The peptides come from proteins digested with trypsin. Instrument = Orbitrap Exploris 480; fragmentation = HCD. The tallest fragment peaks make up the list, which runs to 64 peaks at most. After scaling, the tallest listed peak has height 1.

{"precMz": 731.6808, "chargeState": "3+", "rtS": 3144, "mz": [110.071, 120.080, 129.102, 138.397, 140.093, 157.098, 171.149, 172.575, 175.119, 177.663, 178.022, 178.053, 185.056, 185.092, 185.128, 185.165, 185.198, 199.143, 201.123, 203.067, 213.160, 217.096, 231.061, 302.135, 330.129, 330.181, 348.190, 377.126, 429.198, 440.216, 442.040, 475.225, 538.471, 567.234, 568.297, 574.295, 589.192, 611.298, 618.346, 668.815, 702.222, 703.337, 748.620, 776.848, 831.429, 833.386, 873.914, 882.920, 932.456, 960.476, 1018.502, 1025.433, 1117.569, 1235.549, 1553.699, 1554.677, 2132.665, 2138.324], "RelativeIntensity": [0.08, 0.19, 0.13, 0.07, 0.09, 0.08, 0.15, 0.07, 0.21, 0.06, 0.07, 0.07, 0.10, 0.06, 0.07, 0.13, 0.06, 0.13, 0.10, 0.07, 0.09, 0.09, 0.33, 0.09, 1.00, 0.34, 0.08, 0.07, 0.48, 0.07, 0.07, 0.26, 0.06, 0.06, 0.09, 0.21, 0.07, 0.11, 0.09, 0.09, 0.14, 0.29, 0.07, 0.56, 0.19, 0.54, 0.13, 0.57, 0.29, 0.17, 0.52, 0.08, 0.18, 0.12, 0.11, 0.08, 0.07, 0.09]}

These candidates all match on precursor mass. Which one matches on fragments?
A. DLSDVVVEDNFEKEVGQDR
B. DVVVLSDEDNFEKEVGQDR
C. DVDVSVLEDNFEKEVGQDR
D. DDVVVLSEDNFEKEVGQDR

D fits best.

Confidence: 99%
Marked peaks: 175.119 y1; 475.225 y4; 574.295 y5; 703.337 y6; 831.429 y7; 960.476 y8; 611.298 y10²⁺; 668.815 y11²⁺; 776.848 y13²⁺; 833.386 y14²⁺; 882.920 y15²⁺; 932.456 y16²⁺; 231.061 b2; 330.129 b3; 429.198 b4; 873.914 y15-H2O²⁺; 203.067 a2; 302.135 a3; 129.102 VG-CO internal; 157.098 VG internal; 171.149 VV-CO internal; 185.165 VL-CO internal; 199.143 VV internal; 201.123 LS internal; 213.160 VL internal; 120.080 imm F